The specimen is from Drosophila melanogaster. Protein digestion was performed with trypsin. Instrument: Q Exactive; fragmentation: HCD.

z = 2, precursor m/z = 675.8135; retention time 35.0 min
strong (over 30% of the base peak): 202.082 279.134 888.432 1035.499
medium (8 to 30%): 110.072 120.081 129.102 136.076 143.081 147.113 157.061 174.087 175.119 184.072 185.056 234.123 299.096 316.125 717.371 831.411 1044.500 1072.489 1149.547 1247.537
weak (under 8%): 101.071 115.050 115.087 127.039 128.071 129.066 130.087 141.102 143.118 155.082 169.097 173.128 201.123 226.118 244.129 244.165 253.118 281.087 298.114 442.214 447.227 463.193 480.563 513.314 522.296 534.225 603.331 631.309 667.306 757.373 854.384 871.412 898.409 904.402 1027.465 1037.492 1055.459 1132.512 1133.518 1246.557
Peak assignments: 120.081 = immonium F; 136.076 = immonium Y; 141.102 = int PA-CO; 169.097 = int PA; 174.087 = a2; 184.072 = b2-H2O; 185.056 = b2-NH3; 202.082 = b2; 279.134 = y2; 298.114 = b3-H2O; 299.096 = b3-NH3; 316.125 = b3; 442.214 = int GNNR; 447.227 = y4; 463.193 = b4; 667.306 = prec-NH3++; 717.371 = y6; 831.411 = y7; 871.412 = y8-NH3; 888.432 = y8; 904.402 = b8; 1035.499 = y9; 1044.500 = a10; 1055.459 = b10-NH3; 1072.489 = b10; 1132.512 = y10-NH3; 1133.518 = y10-NH3 iso1; 1149.547 = y10
Interpretation: NSNFGNNRPAPY
Probability: 99%
Modifications: none
Intensity explained: 67%
Cleavages seen: 7 of 11
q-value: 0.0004
From protein: Heterogeneous nuclear ribonucleoprotein 87F (Hrb87F, P48810)
Taxon: Drosophila melanogaster
Peptide ends: one end was not made by the enzyme
Residues whose order the peaks leave open: N1-S2, N7-R8, P9-A10, P11-Y12